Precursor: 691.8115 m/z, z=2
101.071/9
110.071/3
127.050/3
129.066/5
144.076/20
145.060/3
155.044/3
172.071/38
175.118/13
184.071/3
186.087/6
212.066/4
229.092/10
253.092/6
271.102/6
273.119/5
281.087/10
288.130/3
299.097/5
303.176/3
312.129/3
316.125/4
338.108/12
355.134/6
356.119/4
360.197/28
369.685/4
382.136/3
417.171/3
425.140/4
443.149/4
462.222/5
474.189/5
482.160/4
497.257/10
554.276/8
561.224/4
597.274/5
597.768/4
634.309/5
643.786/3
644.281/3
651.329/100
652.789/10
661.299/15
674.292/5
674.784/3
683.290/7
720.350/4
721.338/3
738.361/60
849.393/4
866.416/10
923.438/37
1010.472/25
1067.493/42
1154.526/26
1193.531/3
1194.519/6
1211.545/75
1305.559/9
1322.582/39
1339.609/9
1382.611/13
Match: (carb)-QGSGSGQSPGHGQR
Confidence in the match: likely, 75%
Labelled peaks:
101.071/9 <immonium Q>
110.071/3 <immonium H>
127.050/3 <internal GS-H2O>
129.066/5 <unassigned>
144.076/20 <a1>
145.060/3 <internal GS>
155.044/3 <unassigned>
172.071/38 <b1>
175.118/13 <y1>
184.071/3 <unassigned>
186.087/6 <internal GQ>
212.066/4 <b2-NH3>
229.092/10 <b2>
253.092/6 <unassigned>
271.102/6 <unassigned>
273.119/5 <internal SGQ>
281.087/10 <unassigned>
288.130/3 <a3>
299.097/5 <b3-NH3>
303.176/3 <y2>
312.129/3 <unassigned>
316.125/4 <b3>
338.108/12 <unassigned>
355.134/6 <b4-H2O>
356.119/4 <b4-NH3>
360.197/28 <y3>
369.685/4 <y7++>
382.136/3 <unassigned>
417.171/3 <unassigned>
425.140/4 <unassigned>
443.149/4 <b5-NH3>
462.222/5 <y9++>
474.189/5 <unassigned>
482.160/4 <unassigned>
497.257/10 <y4>
554.276/8 <y5>
561.224/4 <unassigned>
597.274/5 <y13-H2O++>
597.768/4 <y13-NH3++>
634.309/5 <unassigned>
643.786/3 <unassigned>
644.281/3 <unassigned>
651.329/100 <y6>
652.789/10 <unassigned>
661.299/15 <unassigned>
674.292/5 <unassigned>
674.784/3 <unassigned>
683.290/7 <precursor-NH3++>
720.350/4 <y7-H2O>
721.338/3 <y7-NH3>
738.361/60 <y7>
849.393/4 <y8-NH3>
866.416/10 <y8>
923.438/37 <y9>
1010.472/25 <y10>
1067.493/42 <y11>
1154.526/26 <y12>
1193.531/3 <y13-H2O>
1194.519/6 <y13-NH3>
1211.545/75 <y13>
1305.559/9 <unassigned>
1322.582/39 <unassigned>
1339.609/9 <unassigned>
1382.611/13 <precursor>

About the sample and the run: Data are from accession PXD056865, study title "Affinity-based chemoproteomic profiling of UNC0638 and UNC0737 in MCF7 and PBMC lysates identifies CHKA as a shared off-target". Derived from Homo sapiens. Recorded for this sample: strain: peripheral blood mononuclear cells; material: whole cell lysate; extract: affinity pull-down on immobilised UNC0965 (biotinylated UNC0638). Peptides were generated by digestion with trypsin. For these measurements the instrument was Q Exactive. These are deconvoluted peaks, so an ion of higher charge, the precursor included, can appear at its 1+ m/z.